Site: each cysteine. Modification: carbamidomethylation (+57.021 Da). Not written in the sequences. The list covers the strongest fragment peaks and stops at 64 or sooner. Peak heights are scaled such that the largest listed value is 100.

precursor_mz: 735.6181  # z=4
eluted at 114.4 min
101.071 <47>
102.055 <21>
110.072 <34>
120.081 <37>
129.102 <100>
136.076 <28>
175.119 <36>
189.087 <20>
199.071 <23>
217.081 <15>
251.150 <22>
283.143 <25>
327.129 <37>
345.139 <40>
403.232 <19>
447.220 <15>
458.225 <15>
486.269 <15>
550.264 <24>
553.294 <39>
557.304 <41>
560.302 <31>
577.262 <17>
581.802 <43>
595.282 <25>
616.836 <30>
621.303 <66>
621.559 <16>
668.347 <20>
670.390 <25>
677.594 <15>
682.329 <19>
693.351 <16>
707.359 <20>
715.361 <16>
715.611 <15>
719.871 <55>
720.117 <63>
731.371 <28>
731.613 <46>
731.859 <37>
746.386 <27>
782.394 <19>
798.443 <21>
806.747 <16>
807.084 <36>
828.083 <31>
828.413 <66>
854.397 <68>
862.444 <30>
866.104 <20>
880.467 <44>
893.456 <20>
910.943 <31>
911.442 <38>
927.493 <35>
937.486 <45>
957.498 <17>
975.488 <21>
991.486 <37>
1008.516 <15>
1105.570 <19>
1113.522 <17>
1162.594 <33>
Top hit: DTQLHLDDALRGQEDLKEQLAM[Oxidation]VER (prob. 99%)
Modified residues: oxidation on M22
Precursor mass error: -0.7 ppm
Matched intensity: 51%
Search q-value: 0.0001
Measured neutral mass: 2938.443 Da
Peaks accounted for:
mz,ion
101.071,imm(Q)
102.055,imm(E)
110.072,imm(H)
175.119,y1
189.087,a2
199.071,b2-H2O
217.081,b2
327.129,b3-H2O
345.139,b3
403.232,y3
458.225,b4
486.269,y4-CH4SO
550.264,y4
557.304,y5-CH4SO
560.302,y9++
595.282,b5
616.836,y10++
621.303,y5
670.390,y6-CH4SO
693.351,b18+++
731.371,parent-NH3++++
782.394,y20+++
798.443,y7-CH4SO
828.083,y21+++
828.413,y21+++ 13C
854.397,b15++
862.444,y7
910.943,b16++
911.442,b16++ 13C
927.493,y8-CH4SO
957.498,y16-NH3++
991.486,y8

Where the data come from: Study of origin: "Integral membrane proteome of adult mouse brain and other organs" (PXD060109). The sample analysed here came from Mus musculus. Sample conditions: genotype: wild type; material: skeletal muscle; extract: integral membrane fraction (carbonate-extracted); time: adult. Peptides were produced with trypsin as the protease.